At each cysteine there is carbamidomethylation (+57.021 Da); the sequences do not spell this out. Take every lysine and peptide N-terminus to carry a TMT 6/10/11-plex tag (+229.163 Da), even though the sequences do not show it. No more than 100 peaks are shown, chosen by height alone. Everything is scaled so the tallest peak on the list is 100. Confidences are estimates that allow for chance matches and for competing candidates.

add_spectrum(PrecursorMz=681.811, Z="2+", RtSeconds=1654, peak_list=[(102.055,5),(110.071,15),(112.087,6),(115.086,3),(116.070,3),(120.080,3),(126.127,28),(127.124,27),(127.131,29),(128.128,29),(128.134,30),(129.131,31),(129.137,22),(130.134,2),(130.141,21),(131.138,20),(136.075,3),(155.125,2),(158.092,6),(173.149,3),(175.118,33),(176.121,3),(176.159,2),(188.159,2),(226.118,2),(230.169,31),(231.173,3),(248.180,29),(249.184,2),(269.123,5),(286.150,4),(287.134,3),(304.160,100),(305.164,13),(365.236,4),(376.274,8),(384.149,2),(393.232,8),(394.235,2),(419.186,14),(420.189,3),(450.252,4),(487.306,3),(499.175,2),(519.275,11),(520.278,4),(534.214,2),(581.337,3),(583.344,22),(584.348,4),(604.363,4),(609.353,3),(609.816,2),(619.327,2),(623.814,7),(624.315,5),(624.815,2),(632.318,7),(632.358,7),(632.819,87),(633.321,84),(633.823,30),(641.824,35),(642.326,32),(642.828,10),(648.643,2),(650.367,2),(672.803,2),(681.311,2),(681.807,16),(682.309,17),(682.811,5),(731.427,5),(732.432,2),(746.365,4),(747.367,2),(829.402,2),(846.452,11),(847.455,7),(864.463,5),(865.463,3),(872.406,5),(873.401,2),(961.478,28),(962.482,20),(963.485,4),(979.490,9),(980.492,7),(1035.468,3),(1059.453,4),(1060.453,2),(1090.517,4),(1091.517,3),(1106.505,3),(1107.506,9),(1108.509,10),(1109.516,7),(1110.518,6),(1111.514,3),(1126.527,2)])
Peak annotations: y1 (175.118); y2 (304.160); y3 (419.186); y4 (534.214); y6 (746.365); b1 (393.232); b2 (450.252); b5 (829.402); b7 (1059.453); y1-NH3 (158.092); y2-H2O (286.150); y2-NH3 (287.134); y8-H3PO4 (872.406); b3-H3PO4 (519.275); b4-H3PO4 (632.358); b5-H3PO4 (731.427); b6-H3PO4 (846.452); b7-H3PO4 (961.478); b8-H3PO4 (1090.517); a1 (365.236); p-H3PO4^2 (632.819); p-H2O^2 (672.803); p^2 (681.807); imm E (102.055); imm R-NH3 (112.087); imm Y (136.075); intact tag (230.169); tag reporter (126.127); tag reporter (127.124); tag reporter (127.131); tag reporter (128.128); tag reporter (128.134); tag reporter (129.131); tag reporter (129.137); tag reporter (130.134); tag reporter (130.141); tag reporter (131.138); y1 isotope (176.121); intact tag isotope (231.173); y2 isotope (305.164); b1 isotope (394.235); y3 isotope (420.189); b3-H3PO4 isotope (520.278); p-H3PO4^2 isotope (633.321); p-H3PO4^2 2nd isotope (633.823); p^2 isotope (682.309); p^2 2nd isotope (682.811); b5-H3PO4 isotope (732.432); y6 isotope (747.367); b6-H3PO4 isotope (847.455); b7-H3PO4 isotope (962.482); b7-H3PO4 2nd isotope (963.485); b7 isotope (1060.453); b8-H3PO4 isotope (1091.517)
Interpretation: YGS[Phospho]IVDDER 99%
Explained intensity: 74% | Bonds covered: 7 of 8 | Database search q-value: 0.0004 | Species: Danio rerio | Measured neutral mass: 1361.607 Da | Order not shown by the fragments: I4-V5

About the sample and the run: The sample originates from Danio rerio. Experimental condition: material: liver; extract: IMAC phosphopeptide enrichment; tmt mix: wild type and elovl6 knockout livers. The digest was prepared with trypsin. Instrument and fragmentation method: Q Exactive Plus, HCD.